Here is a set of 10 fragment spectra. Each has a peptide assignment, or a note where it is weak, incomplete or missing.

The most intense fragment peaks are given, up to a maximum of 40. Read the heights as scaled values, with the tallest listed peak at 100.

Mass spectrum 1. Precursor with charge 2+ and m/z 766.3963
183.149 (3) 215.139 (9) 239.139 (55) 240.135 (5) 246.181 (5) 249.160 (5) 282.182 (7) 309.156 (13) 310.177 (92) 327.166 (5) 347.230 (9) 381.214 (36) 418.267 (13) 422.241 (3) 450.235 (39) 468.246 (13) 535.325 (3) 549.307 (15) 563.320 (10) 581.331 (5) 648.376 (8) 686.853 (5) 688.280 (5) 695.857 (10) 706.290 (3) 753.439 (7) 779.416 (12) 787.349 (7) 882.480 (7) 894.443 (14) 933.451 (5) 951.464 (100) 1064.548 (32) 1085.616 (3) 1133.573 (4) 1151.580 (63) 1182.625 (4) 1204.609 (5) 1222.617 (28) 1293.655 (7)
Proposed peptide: VMSKM[+15.9949]GISTLASYK
ID confidence: 0.75
Other candidates: VM[+15.9949]SKMGISTLASYK (0.15)
Measured neutral mass: 1530.778 Da
Identified fragments for the first candidate: 951.464 [b9], 310.177 [y2], 450.235 [y4-H2O], 1064.548 [b10], 1222.617 [b12], 468.246 [y4], 563.320 [y5-H2O], 215.139 [int TL], 1204.609 [b12-H2O], 933.451 [b9-H2O], 581.331 [y5]

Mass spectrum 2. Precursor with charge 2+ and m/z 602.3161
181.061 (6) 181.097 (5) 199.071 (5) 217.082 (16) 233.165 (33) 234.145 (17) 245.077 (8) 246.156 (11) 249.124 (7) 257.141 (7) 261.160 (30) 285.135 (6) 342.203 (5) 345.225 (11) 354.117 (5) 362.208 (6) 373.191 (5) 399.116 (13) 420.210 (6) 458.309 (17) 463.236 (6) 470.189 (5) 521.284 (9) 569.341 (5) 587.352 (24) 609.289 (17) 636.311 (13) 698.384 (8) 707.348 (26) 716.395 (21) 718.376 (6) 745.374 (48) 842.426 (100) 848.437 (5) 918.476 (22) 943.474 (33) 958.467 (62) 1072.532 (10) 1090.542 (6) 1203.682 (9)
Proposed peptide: IFTPPLDADSK
ID confidence: 0.99
Other candidates: none
Mods: none; Measured neutral mass: 1202.618 Da
Identified fragments: 842.426 [y8], 745.374 [y7], 943.474 [y9], 233.165 [a2], 261.160 [b2], 609.289 [int PPLDAD], 234.145 [y2], 1072.532 [y10-H2O], 249.124 [int FT], 362.208 [b3], 463.236 [y9-H2O^2+], 420.210 [y4], 1090.542 [y10], 373.191 [y7^2+]

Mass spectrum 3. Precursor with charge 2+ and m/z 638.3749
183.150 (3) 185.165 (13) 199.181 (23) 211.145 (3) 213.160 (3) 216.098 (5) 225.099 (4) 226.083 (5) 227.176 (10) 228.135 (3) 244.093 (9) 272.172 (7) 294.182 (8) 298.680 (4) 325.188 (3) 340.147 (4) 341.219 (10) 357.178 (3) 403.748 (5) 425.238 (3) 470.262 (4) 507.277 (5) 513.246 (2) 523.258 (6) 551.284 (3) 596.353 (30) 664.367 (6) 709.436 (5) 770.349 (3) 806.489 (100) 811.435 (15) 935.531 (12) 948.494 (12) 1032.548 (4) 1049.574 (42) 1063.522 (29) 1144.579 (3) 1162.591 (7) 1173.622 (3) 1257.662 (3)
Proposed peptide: LINEPLPQVPR
ID confidence: 0.99
Other candidates: none
Mods: none; Measured neutral mass: 1274.735 Da
Identified fragments: 806.489 [y7], 1049.574 [y9], 596.353 [y5], 199.181 [a2], 935.531 [y8], 227.176 [b2], 341.219 [b3], 244.093 [int NE], 272.172 [y2], 709.436 [y6], 226.083 [int NE-H2O], 403.748 [y7^2+], 216.098 [int NE-CO], 298.680 [y5^2+], 470.262 [b4], 1032.548 [y9-NH3], 357.178 [int INE], 228.135 [int IN], 183.150 [int PL-CO], 211.145 [int PL], 325.188 [int PQV]

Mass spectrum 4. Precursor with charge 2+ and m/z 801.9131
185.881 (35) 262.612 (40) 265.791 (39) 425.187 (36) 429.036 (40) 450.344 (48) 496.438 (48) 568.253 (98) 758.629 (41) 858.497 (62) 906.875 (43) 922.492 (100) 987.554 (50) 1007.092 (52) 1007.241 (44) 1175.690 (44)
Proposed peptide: [-17.0265]-QWVNGLSSLIM[+15.9949]DLK
ID confidence: 0.60
Other candidates: anything else (0.40)
Measured neutral mass: 1601.812 Da
Identified fragments: 922.492 [y8], 568.253 [b5], 858.497 [y8-CH4SO]

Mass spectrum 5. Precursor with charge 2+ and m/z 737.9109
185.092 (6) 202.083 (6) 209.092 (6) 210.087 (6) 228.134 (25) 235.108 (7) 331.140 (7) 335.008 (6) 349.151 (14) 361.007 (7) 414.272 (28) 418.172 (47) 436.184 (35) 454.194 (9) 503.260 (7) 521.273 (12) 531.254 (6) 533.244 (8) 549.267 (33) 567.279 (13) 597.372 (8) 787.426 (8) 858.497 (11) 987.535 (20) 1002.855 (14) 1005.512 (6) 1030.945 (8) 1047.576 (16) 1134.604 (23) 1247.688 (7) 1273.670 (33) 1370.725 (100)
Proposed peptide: LNLFEDAIDLALK
ID confidence: 0.90
Other candidates: none
Mods: none; Measured neutral mass: 1473.807 Da
Identified fragments: 228.134 [b2], 1134.604 [y10], 987.535 [y9], 858.497 [y8], 1247.688 [y11]

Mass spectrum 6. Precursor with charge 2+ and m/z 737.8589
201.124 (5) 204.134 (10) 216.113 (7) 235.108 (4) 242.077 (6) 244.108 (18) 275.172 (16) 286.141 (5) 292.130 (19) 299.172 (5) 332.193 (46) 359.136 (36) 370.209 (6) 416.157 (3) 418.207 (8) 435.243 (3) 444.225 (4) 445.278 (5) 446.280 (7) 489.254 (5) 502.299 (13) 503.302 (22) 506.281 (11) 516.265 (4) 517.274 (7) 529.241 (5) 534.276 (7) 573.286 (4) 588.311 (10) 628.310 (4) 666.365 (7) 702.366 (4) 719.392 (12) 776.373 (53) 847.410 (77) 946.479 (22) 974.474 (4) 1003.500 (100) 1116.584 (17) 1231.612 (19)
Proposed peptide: GWDIGVAGMAVGGER
ID confidence: 0.99
Other candidates: none
Mods: none; Measured neutral mass: 1473.703 Da
Identified fragments: 1003.500 [y11], 847.410 [y9], 776.373 [y8], 359.136 [b3], 946.479 [y10], 1231.612 [y13], 244.108 [b2], 1116.584 [y12], 588.311 [y6], 418.207 [y4], 216.113 [a2], 517.274 [y5], 286.141 [int DIG], 529.241 [b5], 628.310 [b6]

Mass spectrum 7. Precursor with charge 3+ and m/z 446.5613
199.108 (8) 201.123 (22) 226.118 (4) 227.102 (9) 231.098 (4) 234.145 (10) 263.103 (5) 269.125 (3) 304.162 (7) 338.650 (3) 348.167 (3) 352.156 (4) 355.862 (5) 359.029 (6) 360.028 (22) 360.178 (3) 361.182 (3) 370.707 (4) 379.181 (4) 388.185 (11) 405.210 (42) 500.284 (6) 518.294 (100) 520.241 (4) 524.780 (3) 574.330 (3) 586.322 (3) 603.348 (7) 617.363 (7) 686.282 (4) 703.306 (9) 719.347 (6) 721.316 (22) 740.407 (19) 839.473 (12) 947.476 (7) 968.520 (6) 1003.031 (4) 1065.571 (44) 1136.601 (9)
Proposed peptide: FDKENSVLTER
ID confidence: 0.99
Other candidates: none
Mods: none; Measured neutral mass: 1336.662 Da
Identified fragments: 518.294 [y4], 405.210 [y3], 721.316 [b6], 388.185 [y3-NH3], 703.306 [b6-H2O], 947.476 [y8], 304.162 [y2], 617.363 [y5], 500.284 [y4-H2O], 263.103 [b2], 231.098 [int TE], 352.156 [b6-H2O^2+], 520.241 [b4]

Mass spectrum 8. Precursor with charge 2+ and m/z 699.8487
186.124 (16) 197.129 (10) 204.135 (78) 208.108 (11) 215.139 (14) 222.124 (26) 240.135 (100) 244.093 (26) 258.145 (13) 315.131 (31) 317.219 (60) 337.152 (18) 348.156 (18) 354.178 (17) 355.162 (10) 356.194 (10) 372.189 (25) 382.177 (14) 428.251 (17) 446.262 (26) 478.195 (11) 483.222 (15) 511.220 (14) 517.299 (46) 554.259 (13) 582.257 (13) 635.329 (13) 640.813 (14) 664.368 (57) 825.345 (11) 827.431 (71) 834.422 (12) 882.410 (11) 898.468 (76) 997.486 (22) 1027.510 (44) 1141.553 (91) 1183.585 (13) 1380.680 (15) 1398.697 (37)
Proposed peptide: EKNEAYFAELGK
ID confidence: 0.99
Other candidates: none
Mods: none; Measured neutral mass: 1397.683 Da
Identified fragments: 240.135 [b2-H2O], 1141.553 [y10], 204.135 [y2], 898.468 [y8], 827.431 [y7], 317.219 [y3], 664.368 [y6], 517.299 [y5], 1027.510 [y9], 1398.697 [precursor], 315.131 [int NEA], 446.262 [y4], 244.093 [int NE], 372.189 [b3], 348.156 [int FAE], 428.251 [y4-H2O], 354.178 [b3-H2O], 186.124 [y2-H2O], 483.222 [b4-H2O], 511.220 [int EAYF], 382.177 [int AYF], 635.329 [y11^2+], 554.259 [b5-H2O], 258.145 [b2], 478.195 [int NEAY], 355.162 [b3-NH3]

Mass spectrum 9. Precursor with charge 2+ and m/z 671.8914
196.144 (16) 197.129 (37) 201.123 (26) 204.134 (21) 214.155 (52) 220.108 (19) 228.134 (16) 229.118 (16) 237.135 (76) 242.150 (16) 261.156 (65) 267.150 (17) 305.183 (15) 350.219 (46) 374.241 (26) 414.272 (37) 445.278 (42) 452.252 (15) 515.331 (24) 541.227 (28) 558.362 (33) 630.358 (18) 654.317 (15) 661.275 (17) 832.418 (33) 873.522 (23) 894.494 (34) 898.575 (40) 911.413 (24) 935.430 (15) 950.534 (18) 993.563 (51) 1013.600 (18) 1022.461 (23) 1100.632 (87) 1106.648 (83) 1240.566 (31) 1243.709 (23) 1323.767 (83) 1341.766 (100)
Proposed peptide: VHLVTLDIFTGK
ID confidence: 0.98
Other candidates: none
Mods: none; Measured neutral mass: 1341.768 Da
Identified fragments: 1106.648 [y10], 237.135 [b2], 993.563 [y9], 350.219 [b3], 894.494 [y8], 873.522 [b8-H2O], 1243.709 [y11], 204.134 [y2], 452.252 [y4], 305.183 [y3]
Likely interfering peptide: QLSDGGLLIAIGGK (2+), giving 242.150 [b2], 261.156 [y3], 374.241 [y4], 445.278 [y5], 558.362 [y6], 898.575 [y10], 1013.600 [y11], 1100.632 [y12]

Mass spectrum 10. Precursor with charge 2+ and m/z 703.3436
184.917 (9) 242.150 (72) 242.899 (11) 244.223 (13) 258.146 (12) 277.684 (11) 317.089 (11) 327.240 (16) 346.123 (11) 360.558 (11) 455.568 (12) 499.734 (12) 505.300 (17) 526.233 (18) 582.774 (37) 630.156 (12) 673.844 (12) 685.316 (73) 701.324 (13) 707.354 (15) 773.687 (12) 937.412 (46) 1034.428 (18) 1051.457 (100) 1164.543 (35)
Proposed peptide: AGLINDDSDKTEK
ID confidence: 0.90
Other candidates: none
Mods: none; Measured neutral mass: 1404.673 Da
Identified fragments: 1051.457 [y9], 242.150 [b3], 937.412 [y8], 582.774 [y10^2+], 1164.543 [y10], 1034.428 [y9-NH3], 526.233 [y9^2+], 505.300 [y4], 707.354 [y6], 258.146 [y2-H2O]

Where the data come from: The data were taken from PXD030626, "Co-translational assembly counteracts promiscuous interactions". Sample: Saccharomyces cerevisiae. The protease here was trypsin. Spectrometer: Orbitrap Fusion Lumos. Peaks come from MaxQuant's processed lists, in which most multiply charged fragments are given as 1+.